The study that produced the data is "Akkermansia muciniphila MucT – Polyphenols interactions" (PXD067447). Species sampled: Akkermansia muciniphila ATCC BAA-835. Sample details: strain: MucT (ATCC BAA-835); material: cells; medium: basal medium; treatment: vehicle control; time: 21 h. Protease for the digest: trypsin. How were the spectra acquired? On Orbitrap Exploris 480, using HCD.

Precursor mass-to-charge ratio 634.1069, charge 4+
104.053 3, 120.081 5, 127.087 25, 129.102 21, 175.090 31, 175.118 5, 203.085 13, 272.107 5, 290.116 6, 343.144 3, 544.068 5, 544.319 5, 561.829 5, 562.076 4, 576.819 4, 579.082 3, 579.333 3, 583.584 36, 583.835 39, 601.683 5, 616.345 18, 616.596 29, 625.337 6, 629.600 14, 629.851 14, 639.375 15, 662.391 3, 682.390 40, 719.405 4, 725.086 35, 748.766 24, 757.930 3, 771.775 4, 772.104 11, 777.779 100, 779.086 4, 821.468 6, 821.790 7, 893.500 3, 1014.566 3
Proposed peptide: AMSAKELSALVRSLREELFNLR
Probability correct: 90%
Mods: none; Monoisotopic mass: 2532.3846 Da; Error: +5.5 ppm; Share of listed intensity explained: 82%; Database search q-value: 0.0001; Precursor neutral mass: 2532.398 Da; Stretches of unproven order: S8-E17, L18-L21
Peak identities:
777.779: y20+++
682.390: y17+++
583.835: y20++++ M+1
583.584: y20++++
725.086: y18+++
175.090: a2
616.596: y21++++ M+1
748.766: y19+++
616.345: y21++++
639.375: y16+++
629.851: parent-NH3++++
629.600: parent-H2O++++
203.085: b2
821.468: y21+++
290.116: b3
272.107: b3-H2O
561.829: y19++++
175.118: y1
120.081: imm. F
601.683: y15+++
562.076: y19++++ M+1
662.391: y5
757.930: y12-NH3++
1014.566: y17-NH3++
104.053: imm. M
343.144: b4-H2O
893.500: y15-NH3++